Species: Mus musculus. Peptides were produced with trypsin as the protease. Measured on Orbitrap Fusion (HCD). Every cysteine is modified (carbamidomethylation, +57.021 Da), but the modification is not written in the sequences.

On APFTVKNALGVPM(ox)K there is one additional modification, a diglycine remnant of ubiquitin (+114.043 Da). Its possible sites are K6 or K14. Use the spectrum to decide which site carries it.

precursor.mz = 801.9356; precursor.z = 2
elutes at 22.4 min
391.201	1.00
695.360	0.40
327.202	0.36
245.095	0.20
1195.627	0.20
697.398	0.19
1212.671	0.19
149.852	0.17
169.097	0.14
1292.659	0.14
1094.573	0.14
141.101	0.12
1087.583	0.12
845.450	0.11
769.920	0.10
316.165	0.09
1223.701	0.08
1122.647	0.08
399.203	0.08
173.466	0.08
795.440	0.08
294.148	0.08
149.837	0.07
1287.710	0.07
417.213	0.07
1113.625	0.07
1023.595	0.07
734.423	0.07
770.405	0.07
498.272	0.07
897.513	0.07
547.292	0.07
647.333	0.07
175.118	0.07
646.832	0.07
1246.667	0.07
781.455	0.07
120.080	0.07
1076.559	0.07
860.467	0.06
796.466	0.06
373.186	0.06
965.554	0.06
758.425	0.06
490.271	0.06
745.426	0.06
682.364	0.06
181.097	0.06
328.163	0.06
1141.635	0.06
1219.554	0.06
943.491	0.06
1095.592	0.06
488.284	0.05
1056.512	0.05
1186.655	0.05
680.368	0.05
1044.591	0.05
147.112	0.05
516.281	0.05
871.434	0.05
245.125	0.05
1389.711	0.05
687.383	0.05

The fragment evidence, y_2 at 294.148, y_3 at 391.201 and b_11 at 1212.671, agrees with K6 but not with K14. The peptide is APFTVK(gg)NALGVPM(ox)K; the site is K6.

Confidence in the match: 99%
Interpreted peaks: [(147.112, "y_1"), (294.148, "y_2"), (391.201, "y_3"), (490.271, "y_4"), (547.292, "y_5"), (845.450, "y_8"), (1087.583, "y_9"), (1186.655, "y_10"), (1287.710, "y_11"), (169.097, "b_2"), (316.165, "b_3"), (417.213, "b_4"), (516.281, "b_5"), (758.425, "b_6"), (943.491, "b_8"), (1212.671, "b_11"), (327.202, "y_3-CH4SO"), (781.455, "y_8-CH4SO"), (1023.595, "y_9-CH4SO"), (399.203, "b_4-H2O"), (498.272, "b_5-H2O"), (1095.592, "b_10-H2O"), (1195.627, "b_11-NH3"), (141.101, "a_2"), (488.284, "a_5"), (245.095, "int(PM(ox))"), (687.383, "int(PFTVK(gg))"), (120.080, "immonium F")]